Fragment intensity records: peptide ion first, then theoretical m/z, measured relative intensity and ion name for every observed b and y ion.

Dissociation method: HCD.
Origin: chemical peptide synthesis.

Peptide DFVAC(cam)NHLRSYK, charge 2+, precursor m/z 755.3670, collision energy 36
147.113 <124> [y1];
263.103 <999> [b2];
362.171 <365> [b3];
397.208 <75> [y3];
553.309 <101> [y4];
574.785 <130> [y9²⁺];
666.393 <241> [y5];
803.452 <117> [y6];
917.495 <271> [y7];
1077.526 <375> [y8];
1148.563 <624> [y9];
1247.631 <75> [y10]

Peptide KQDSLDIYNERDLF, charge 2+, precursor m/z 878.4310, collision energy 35
166.086 <88> [y1];
257.161 <408> [b2];
279.170 <41> [y2];
372.188 <518> [b3];
459.220 <102> [b4];
550.298 <437> [y4];
572.304 <187> [b5];
679.341 <193> [y5];
681.836 <40> [b11²⁺];
687.331 <391> [b6];
739.350 <256> [b12²⁺];
793.384 <460> [y6];
795.892 <95> [b13²⁺];
800.415 <131> [b7];
814.384 <16> [y13²⁺];
956.447 <900> [y7];
963.478 <52> [b8];
1069.531 <999> [y8];
1077.521 <12> [b9];
1184.558 <748> [y9];
1206.564 <22> [b10];
1297.642 <218> [y10];
1384.674 <276> [y11];
1499.701 <86> [y12]

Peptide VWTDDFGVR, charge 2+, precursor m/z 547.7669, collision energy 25
175.119 <24> [y1];
274.187 <6> [y2];
286.155 <374> [b2];
331.209 <29> [y3];
387.203 <30> [b3];
405.193 <8> [y7²⁺];
478.277 <66> [y4];
498.233 <113> [y8²⁺];
502.230 <6> [b4];
593.304 <55> [y5];
617.257 <5> [b5];
708.331 <138> [y6];
764.325 <2> [b6];
809.379 <999> [y7];
995.458 <86> [y8]

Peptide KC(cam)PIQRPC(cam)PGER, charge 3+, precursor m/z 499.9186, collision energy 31
175.119 <30> [y1];
181.095 <4> [y3²⁺];
289.133 <61> [b2];
304.162 <1> [y2];
358.163 <3> [y6²⁺];
361.183 <1> [y3];
386.186 <1> [b3];
392.218 <4> [b6²⁺];
436.214 <7> [y7²⁺];
458.236 <11> [y4];
499.270 <12> [b4];
500.243 <181> [y8²⁺];
520.760 <2> [b8²⁺];
556.785 <24> [y9²⁺];
597.797 <7> [b10²⁺];
605.311 <999> [y10²⁺];
618.266 <2> [y5];
627.328 <1> [b5];
662.318 <5> [b11²⁺];
685.327 <288> [y11²⁺];
715.319 <26> [y6]

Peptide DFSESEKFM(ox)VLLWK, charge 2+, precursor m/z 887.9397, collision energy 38
147.113 <598> [y1];
263.103 <655> [b2];
333.192 <999> [y2];
350.135 <232> [b3];
446.276 <261> [y3];
559.360 <122> [y4];
566.209 <54> [b5];
658.429 <112> [y5];
695.252 <44> [b6];
970.415 <209> [b8];
1117.451 <227> [b9];
1216.519 <92> [b10]

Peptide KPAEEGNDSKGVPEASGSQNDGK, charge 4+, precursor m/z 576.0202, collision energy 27
204.134 <85> [y2];
324.651 <53> [y6²⁺];
353.162 <108> [y7²⁺];
396.678 <287> [y8²⁺];
421.188 <46> [b8²⁺];
432.196 <53> [y9²⁺];
433.204 <119> [y4];
437.218 <72> [b13³⁺];
532.922 <63> [b16³⁺];
545.244 <64> [y11²⁺];
561.263 <127> [y5];
606.796 <687> [b12²⁺];
648.295 <225> [y6];
705.316 <477> [y7];
718.989 <52> [b22³⁺];
719.844 <999> [b14²⁺];
755.363 <680> [b15²⁺];
792.348 <347> [y8];
798.879 <92> [b16²⁺];
827.389 <86> [b17²⁺];
863.385 <87> [y9]

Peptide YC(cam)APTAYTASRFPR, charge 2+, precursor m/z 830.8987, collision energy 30
175.119 <333> [y1];
272.172 <250> [y2];
324.101 <760> [b2];
395.138 <353> [b3];
419.240 <217> [y3];
534.783 <110> [y9²⁺];
633.833 <999> [y11²⁺];
669.352 <640> [y12²⁺];
733.410 <91> [y6];
749.367 <320> [y13²⁺];
827.339 <59> [b7];
834.458 <134> [y7];
997.521 <189> [y8];
1242.557 <67> [b11];
1266.659 <494> [y11];
1337.696 <148> [y12];
1389.626 <86> [b12]

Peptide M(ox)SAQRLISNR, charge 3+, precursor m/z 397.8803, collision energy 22
175.119 <136> [y1];
188.601 <24> [y3²⁺];
235.075 <140> [b2];
289.162 <30> [y2];
306.112 <27> [b3];
376.194 <965> [y3];
379.735 <217> [y6²⁺];
443.764 <596> [y7²⁺];
479.283 <999> [y8²⁺];
489.278 <240> [y4];
522.799 <968> [y9²⁺];
602.362 <36> [y5];
703.356 <47> [b6]

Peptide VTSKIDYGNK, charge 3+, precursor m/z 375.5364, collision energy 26
147.113 <92> [y1];
201.123 <97> [b2];
241.124 <5> [y4²⁺];
261.156 <59> [y2];
318.177 <120> [y3];
419.227 <316> [y7²⁺];
462.743 <494> [y8²⁺];
481.241 <373> [y4];
489.748 <4> [b9²⁺];
513.267 <999> [y9²⁺];
529.334 <4> [b5];
596.267 <338> [y5];
644.361 <8> [b6];
709.352 <565> [y6];
837.446 <124> [y7];
924.479 <25> [y8]

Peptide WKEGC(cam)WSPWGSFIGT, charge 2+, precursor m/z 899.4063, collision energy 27
177.087 <74> [y2];
290.171 <335> [y3];
315.182 <296> [b2];
437.239 <74> [y4];
444.224 <96> [b3];
637.774 <54> [b10²⁺];
661.276 <271> [b5];
681.290 <215> [b11²⁺];
754.824 <540> [b12²⁺];
767.372 <67> [y7];
811.366 <604> [b13²⁺];
839.877 <172> [b14²⁺];
847.356 <481> [b6];
864.425 <949> [y8];
934.388 <999> [b7];
951.457 <334> [y9];
1217.520 <365> [b9];
1274.541 <94> [b10];
1361.573 <356> [b11];
1508.642 <482> [b12]

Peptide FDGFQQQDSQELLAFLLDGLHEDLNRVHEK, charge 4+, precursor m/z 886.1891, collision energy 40
147.113 <395> [y1];
207.111 <87> [y3²⁺];
263.103 <406> [b2];
276.155 <131> [y2];
320.124 <609> [b3];
413.214 <585> [y3];
467.193 <243> [b4];
512.283 <216> [y4];
595.251 <410> [b5];
638.823 <603> [y10²⁺];
668.384 <208> [y5];
723.310 <435> [b6];
723.876 <999> [y12²⁺];
781.390 <561> [y13²⁺];
782.427 <338> [y6];
837.932 <785> [y14²⁺];
851.368 <175> [b7];
894.474 <427> [y15²⁺];
895.511 <780> [y7];
966.395 <392> [b8];
968.008 <463> [y16²⁺];
1003.526 <622> [y17²⁺];
1010.538 <525> [y8];
1053.427 <131> [b9];
1060.068 <253> [y18²⁺];
1139.580 <670> [y9];
1181.486 <162> [b10];
1276.639 <761> [y10];
1310.528 <543> [b11];
1446.745 <441> [y12];
1561.772 <235> [y13];
1674.856 <231> [y14]

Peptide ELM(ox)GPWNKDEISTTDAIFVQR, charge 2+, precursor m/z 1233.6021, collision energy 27
175.119 <193> [y1];
303.178 <174> [y2];
402.246 <166> [y3];
549.314 <572> [y4];
733.436 <999> [y6];
949.510 <174> [y8];
1010.510 <374> [y17²⁺];
1039.021 <606> [y18²⁺];
1050.558 <155> [y9];
1087.488 <180> [b9];
1112.539 <539> [y19²⁺];
1137.590 <823> [y10];
1169.081 <324> [y20²⁺];
1250.674 <347> [y11];
1379.717 <401> [y12];
1494.743 <589> [y13];
1622.838 <157> [y14];
1733.769 <139> [b15]

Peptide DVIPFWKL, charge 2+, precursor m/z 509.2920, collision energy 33
132.102 <497> [y1];
215.103 <999> [b2];
260.197 <230> [y2];
328.187 <103> [b3];
345.702 <305> [y5²⁺];
402.244 <81> [y6²⁺];
446.276 <237> [y3];
593.345 <118> [y4];
690.397 <995> [y5];
803.481 <199> [y6]

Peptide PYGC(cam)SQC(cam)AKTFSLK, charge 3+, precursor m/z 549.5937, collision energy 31
147.113 <426> [y1];
260.197 <170> [y2];
261.123 <205> [b2];
318.145 <83> [b3];
347.229 <104> [y3];
478.175 <42> [b4];
494.297 <68> [y4];
541.787 <51> [y9²⁺];
565.208 <25> [b5];
585.303 <131> [y10²⁺];
595.345 <175> [y5];
665.318 <168> [y11²⁺];
693.266 <29> [b6];
693.829 <999> [y12²⁺];
723.440 <99> [y6];
775.361 <902> [y13²⁺];
794.477 <114> [y7];
924.334 <23> [b8];
954.508 <131> [y8];
1082.566 <20> [y9];
1169.598 <77> [y10]